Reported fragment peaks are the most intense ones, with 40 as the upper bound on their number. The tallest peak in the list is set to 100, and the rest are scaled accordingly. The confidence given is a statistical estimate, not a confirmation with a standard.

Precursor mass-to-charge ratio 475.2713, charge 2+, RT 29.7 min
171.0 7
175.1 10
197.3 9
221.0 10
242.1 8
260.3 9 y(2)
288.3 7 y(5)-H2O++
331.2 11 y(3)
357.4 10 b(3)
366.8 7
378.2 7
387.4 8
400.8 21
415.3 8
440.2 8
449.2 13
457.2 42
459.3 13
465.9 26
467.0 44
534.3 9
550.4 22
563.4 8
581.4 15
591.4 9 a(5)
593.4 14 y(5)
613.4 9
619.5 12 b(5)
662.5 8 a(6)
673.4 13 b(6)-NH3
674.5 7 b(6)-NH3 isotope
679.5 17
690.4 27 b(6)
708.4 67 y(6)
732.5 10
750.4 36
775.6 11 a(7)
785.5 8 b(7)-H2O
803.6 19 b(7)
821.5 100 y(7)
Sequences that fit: {"KLDFDALK": "99%"}
Modified residues: none
Chemical formula: C44H72N10O13
Calculated monoisotopic mass: 948.5280 Da
Error: +0.0 ppm
Neutral mass: 948.528 Da

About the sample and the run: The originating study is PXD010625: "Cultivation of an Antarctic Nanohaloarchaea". Conditions of this sample: run type: fraction series; organism: Candidatus Nanohaloarchaeum antarcticus with Halorubrum lacusprofundi (enrichment co-culture); material: cells (whole cell protein extract); extract: SDS-PAGE gel slice, in-gel trypsin digest; fraction: gel slice 175-315 kDa. enzyme=trypsin. Instrument used: Orbitrap Fusion Lumos. The fragment scans are low resolution (about ±0.5 m/z).